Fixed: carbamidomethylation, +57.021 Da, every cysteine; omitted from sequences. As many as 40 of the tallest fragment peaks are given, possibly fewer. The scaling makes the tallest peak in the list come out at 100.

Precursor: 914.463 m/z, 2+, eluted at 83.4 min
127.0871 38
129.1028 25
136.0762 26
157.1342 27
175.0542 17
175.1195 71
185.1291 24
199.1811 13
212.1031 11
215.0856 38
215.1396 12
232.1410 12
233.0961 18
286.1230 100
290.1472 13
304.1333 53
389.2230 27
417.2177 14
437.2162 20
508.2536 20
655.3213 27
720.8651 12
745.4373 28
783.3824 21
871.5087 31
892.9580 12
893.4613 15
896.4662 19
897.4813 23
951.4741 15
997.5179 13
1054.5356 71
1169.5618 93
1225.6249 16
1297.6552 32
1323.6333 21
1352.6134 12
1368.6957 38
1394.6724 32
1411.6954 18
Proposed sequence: MTAIAK[Carbamyl]DGTLQFAFDR
Confidence: fairly confident
Not ruled out: nothing close
Backbone bonds with an ion: 13 of 15; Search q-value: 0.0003; Neutral mass: 1826.911 Da; Residues the ladder does not order: M1-T2, A5-K6
Peak identities:
| m/z | ion |
|---|---|
| 157.1342 | int. AI-CO |
| 175.1195 | y1 |
| 185.1291 | int. AI |
| 215.0856 | b2-H2O |
| 215.1396 | int. TL |
| 233.0961 | b2 |
| 286.1230 | b3-H2O |
| 290.1472 | y2 |
| 304.1333 | b3 |
| 389.2230 | a4 |
| 417.2177 | b4 |
| 437.2162 | y3 |
| 508.2536 | y4 |
| 655.3213 | y5 |
| 783.3824 | y6 |
| 896.4662 | y7 |
| 997.5179 | y8 |
| 1054.5356 | y9 |
| 1169.5618 | y10 |
| 1323.6333 | y11-NH3 |
| 1394.6724 | y12-NH3 |
| 1411.6954 | y12 |

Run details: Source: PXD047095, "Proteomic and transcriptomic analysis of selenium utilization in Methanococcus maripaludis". Sample species: Methanococcus maripaludis. Conditions of this sample: strain: JJ (DSM 2067); genome: CP026606; material: cells; medium: McSe medium. Protease used: trypsin. For these measurements the instrument was Q Exactive and fragmentation was done by HCD.